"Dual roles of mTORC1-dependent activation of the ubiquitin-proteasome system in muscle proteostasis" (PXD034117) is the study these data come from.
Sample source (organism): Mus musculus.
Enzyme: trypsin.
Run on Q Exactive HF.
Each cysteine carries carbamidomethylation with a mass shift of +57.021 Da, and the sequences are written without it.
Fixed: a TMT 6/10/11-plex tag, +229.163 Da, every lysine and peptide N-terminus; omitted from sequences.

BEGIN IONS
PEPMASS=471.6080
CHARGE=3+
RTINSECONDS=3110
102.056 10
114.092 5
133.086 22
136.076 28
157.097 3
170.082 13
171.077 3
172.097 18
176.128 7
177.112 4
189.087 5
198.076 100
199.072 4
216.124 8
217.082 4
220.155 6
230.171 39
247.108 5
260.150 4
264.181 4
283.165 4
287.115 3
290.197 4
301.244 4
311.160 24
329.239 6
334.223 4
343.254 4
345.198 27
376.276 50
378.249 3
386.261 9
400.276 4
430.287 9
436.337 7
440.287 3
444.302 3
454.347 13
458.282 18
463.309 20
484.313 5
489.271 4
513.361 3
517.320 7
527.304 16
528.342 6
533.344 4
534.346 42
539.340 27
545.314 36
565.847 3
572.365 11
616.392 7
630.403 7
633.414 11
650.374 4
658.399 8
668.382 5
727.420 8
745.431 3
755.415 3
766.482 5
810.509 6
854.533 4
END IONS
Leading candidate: DISLSEYK
Conf.: 0.99
Chemical formula: C58[13C]8H107N11[15N]2O20
Error: +4.0 ppm
Explained intensity: 41%
Backbone bonds with an ion: 7 of 7
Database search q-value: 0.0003
Protein's organism: Mus musculus
Stretches of unproven order: none
Explained peaks: 376.276 = y1 | 230.171 = intact tag | 545.314 = b3 | 136.076 = immonium Y | 345.198 = b1 | 539.340 = y2 | 458.282 = b2 | 527.304 = b3-H2O | 102.056 = immonium E | 430.287 = a2 | 658.399 = b4 | 727.420 = b5-H2O | 517.320 = a3 | 630.403 = a4 | 668.382 = y3 | 650.374 = y3-H2O | 755.415 = y4 | 745.431 = b5